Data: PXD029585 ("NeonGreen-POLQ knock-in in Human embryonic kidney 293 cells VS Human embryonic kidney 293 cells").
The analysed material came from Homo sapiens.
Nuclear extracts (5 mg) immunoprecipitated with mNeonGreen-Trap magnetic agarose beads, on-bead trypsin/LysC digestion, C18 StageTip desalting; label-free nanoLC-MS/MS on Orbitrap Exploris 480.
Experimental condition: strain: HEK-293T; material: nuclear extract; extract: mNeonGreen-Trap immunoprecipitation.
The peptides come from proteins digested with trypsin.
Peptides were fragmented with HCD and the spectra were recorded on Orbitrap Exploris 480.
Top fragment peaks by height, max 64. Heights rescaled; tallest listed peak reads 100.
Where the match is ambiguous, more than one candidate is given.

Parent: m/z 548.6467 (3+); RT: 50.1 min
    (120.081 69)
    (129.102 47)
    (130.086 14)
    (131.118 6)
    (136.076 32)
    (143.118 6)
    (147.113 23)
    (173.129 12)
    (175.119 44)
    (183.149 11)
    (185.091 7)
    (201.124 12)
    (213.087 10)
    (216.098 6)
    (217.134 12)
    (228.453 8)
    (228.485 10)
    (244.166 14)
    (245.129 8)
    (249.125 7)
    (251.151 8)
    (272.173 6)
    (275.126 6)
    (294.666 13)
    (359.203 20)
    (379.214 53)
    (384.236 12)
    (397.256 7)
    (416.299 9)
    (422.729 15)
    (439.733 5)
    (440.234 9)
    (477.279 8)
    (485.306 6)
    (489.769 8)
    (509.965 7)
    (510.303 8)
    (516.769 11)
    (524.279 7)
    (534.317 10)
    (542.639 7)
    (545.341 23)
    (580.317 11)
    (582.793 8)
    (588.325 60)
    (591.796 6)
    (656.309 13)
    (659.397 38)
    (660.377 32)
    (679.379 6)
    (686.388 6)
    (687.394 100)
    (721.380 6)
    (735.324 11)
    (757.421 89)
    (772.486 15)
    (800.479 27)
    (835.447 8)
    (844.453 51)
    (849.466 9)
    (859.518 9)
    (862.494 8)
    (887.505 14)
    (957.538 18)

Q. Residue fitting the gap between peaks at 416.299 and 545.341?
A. The spacing comes out at 129.042. That corresponds to glutamate (E), residue mass 129.043.

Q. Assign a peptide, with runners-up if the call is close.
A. RVQFGVLSPDELKR
Assignment confidence: very high, 99%

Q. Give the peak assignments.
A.
y1	175.119
y3	416.299
y4	545.341
y6	757.421
y6(2+)	379.214
y7	844.453
y7(2+)	422.729
y8	957.538
b3	384.236
b5	588.325
b5(2+)	294.666
b6	687.394
b7	800.479
b8	887.505
b2-17(2+)	120.081
a6	659.397
a7	772.486
a8	859.518
prec-18(3+)	542.639
internal-LS-28	173.129
internal-SP	185.091
internal-LS	201.124
internal-PD	213.087

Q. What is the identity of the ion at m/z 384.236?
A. Ion b3 is the peak at m/z 384.236: the first 3 residues (RVQ), charge 1+.

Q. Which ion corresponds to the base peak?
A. You are looking at b6 at m/z 687.394, which corresponds to the first 6 residues (RVQFGV), charge 1+.

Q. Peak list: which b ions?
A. b3, b5, b6, b7 and b8.

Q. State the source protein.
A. DNA-directed RNA polymerase II subunit RPB1 (POLR2A, P24928), residues 20 to 33.